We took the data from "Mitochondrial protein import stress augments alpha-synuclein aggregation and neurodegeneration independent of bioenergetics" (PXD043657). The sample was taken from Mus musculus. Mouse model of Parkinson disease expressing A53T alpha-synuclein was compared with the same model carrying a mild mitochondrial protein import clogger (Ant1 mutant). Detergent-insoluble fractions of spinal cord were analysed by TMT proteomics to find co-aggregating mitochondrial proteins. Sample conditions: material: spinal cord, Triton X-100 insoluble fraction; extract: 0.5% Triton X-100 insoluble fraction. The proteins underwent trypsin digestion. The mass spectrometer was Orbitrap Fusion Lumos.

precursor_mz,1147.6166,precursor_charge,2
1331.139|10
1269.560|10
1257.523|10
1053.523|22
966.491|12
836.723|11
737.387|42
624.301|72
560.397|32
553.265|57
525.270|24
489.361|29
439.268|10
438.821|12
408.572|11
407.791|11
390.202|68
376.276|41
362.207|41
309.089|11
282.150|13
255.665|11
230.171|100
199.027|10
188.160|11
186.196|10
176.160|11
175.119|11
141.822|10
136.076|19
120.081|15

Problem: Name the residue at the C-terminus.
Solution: K, lysine.

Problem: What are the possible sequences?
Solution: [TMT6plex]-C[Carbamidomethyl]YALTQSYFEEIALK[TMT6plex]
Match probability: 99%
Alternative assignments: nothing close

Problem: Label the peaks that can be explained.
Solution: 120.08 [imm. F] | 136.08 [imm. Y] | 230.17 [intact tag] | 362.21 [a1] | 376.28 [y1] | 390.20 [b1] | 489.36 [y2] | 525.27 [a2] | 553.27 [b2] | 560.40 [y3] | 624.30 [b3] | 737.39 [b4] | 966.49 [b6] | 1053.52 [b7]

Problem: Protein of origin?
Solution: Vacuolar protein sorting-associated protein 18 homolog (Vps18, Q8R307), residues 445 to 459.